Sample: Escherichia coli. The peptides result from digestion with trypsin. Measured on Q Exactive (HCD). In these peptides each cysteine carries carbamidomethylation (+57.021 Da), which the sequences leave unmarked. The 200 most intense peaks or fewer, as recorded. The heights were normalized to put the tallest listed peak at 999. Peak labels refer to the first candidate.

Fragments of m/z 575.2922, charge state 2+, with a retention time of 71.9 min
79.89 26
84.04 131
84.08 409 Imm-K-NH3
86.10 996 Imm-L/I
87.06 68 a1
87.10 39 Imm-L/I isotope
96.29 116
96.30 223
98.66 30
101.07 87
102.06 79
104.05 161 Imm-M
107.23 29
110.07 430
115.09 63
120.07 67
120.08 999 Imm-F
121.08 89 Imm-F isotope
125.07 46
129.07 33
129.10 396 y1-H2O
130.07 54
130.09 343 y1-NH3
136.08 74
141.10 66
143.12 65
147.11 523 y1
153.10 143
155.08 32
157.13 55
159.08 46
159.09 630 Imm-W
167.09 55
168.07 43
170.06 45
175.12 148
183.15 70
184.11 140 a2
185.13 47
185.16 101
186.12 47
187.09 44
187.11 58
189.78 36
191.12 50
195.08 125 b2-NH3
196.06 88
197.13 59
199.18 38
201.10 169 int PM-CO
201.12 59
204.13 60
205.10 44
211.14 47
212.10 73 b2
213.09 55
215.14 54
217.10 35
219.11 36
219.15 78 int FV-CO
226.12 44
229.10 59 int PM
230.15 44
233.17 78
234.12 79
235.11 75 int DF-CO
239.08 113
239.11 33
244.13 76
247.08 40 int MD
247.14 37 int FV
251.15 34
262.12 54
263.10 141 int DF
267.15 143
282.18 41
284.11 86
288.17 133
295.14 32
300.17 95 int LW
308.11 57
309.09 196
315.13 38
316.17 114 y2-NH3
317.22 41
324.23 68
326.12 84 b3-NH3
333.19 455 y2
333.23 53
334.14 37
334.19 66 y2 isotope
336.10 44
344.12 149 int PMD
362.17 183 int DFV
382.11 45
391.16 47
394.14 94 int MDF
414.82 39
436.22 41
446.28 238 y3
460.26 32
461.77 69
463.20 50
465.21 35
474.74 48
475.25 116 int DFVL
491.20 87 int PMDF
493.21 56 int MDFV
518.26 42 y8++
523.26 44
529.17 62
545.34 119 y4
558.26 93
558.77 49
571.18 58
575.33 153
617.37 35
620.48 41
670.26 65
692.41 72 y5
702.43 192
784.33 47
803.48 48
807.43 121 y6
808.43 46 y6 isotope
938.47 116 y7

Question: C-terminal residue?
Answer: Lysine [K].

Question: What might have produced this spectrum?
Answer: {"NPMDFVLWK": 0.99}

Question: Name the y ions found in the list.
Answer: y1, y2, y3, y4, y5, y6, y7 and y8.

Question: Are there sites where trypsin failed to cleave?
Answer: Count: 0.

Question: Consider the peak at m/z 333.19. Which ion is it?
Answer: m/z: 333.19 | Ion: y2 | Description: the last 2 residues (WK), charge 1+

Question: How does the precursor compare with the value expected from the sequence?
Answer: Error in ppm: +0.9 (calculated m/z 575.2917).